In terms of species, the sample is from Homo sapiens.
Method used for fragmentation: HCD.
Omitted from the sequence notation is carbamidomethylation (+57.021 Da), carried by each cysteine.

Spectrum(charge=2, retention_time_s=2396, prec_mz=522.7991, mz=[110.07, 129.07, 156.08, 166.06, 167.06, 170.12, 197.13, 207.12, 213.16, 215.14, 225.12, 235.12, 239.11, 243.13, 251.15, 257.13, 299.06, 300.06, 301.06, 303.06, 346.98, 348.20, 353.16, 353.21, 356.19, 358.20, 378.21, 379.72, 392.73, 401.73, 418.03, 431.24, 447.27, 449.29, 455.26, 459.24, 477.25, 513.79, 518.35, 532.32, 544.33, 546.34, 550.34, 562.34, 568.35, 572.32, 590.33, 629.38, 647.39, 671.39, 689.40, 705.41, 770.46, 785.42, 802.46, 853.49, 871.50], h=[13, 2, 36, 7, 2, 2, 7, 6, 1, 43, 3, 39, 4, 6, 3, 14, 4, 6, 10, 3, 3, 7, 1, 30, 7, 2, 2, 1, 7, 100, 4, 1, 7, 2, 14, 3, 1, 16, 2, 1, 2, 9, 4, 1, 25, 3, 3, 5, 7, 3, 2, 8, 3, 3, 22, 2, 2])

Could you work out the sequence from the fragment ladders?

Precursor record: m/z 522.7991 | charge 2+ | neutral mass 1043.584 Da.

y-ion ladder, read starting at the C-terminus, from H2O plus a proton (19.018):
y1 156.08: +137.06 = H
y2 257.13: +101.05 = T
y3 356.19: +99.06 = V
y4 455.26: +99.07 = V
y5 568.35: +113.09 = L/I
y6 705.41: +137.06 = H
y7 802.46: +97.05 = P
End of the y ladder to MH+: 242.13 = a gap that could be E + L/I, or K + N

b series, reading in from the N-terminus, initial value a proton (1.007):
b2 243.13: +242.12 = a gap that could be E + L/I, or K + N
b4 477.25: +234.12 = a gap that could be A + Y, or F + S, or H + P
b5 590.33: +113.08 = L/I
b6 689.40: +99.07 = V
From the final b ion to the whole peptide (MH+ minus water): 337.18 = an unresolved gap

Combined: [gap 242.12]PHLVVTH. These steps give only the mass of each gap. L stands for leucine or isoleucine, which have the same mass.

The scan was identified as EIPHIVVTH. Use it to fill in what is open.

242.12 Da is EI, whose residues add up to 242.127.
Total: 1043.576 Da calculated, 1043.584 Da from the precursor.

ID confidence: 0.99
Ions assigned: y1 +H (156.08); y2 +T (257.13); y3 +V (356.19); y4 +V (455.26); y5 +I (568.35); y6 +H (705.41); y6 2+ (353.21); y7 +P (802.46); y7 2+ (401.73); b2 +EI (243.13); b4 +PH (477.25); b5 +I (590.33); b6 +V (689.40); y2-H2O (239.11); y5-H2O (550.34); y7-H2O 2+ (392.73); b2-H2O (225.12); b4-H2O (459.24); b5-H2O (572.32); b6-H2O (671.39); b7-H2O (770.46); b8-H2O (871.50); a2 (215.14); a5 (562.34); prec-H2O 2+ (513.79); internal PH-CO (207.12); internal IV (213.16); internal PH (235.12); internal HI (251.15); internal IPH (348.20); internal PHIV (447.27); internal HIVV (449.29); internal PHIVV (546.34); internal PHIVVT (647.39); Imm-H (110.07)